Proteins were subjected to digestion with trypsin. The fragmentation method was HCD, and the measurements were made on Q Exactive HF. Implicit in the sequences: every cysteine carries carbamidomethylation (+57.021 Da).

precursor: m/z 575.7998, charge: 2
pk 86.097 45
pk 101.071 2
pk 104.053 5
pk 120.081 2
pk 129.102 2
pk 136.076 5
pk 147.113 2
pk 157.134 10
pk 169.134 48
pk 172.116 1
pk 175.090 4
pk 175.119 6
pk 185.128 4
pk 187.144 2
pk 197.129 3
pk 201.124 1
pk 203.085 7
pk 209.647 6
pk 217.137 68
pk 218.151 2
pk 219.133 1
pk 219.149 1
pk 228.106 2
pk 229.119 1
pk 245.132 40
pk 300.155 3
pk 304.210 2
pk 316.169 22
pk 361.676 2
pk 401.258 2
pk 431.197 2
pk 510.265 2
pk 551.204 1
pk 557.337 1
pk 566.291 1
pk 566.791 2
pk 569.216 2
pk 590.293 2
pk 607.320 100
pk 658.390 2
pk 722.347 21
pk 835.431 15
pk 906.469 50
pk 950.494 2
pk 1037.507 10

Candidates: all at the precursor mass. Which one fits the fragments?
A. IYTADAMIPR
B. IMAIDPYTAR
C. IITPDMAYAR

B.

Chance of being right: 99%
Matched peaks:
- 607.320: y_5
- 217.137: a_2
- 906.469: y_8
- 86.097: imm(L/I)
- 245.132: b_2
- 316.169: b_3
- 722.347: y_6
- 835.431: y_7
- 157.134: internal-AI-CO
- 1037.507: y_9
- 203.085: internal-MA
- 175.119: y_1
- 136.076: imm(Y)
- 104.053: imm(M)
- 185.128: internal-AI
- 175.090: internal-MA-CO
- 300.155: internal-AID
- 590.293: y_5-NH3
- 431.197: internal-MAID
- 566.791: prec-H2O++
- 510.265: y_4
- 361.676: y_6++
- 201.124: internal-ID-CO
- 229.119: internal-ID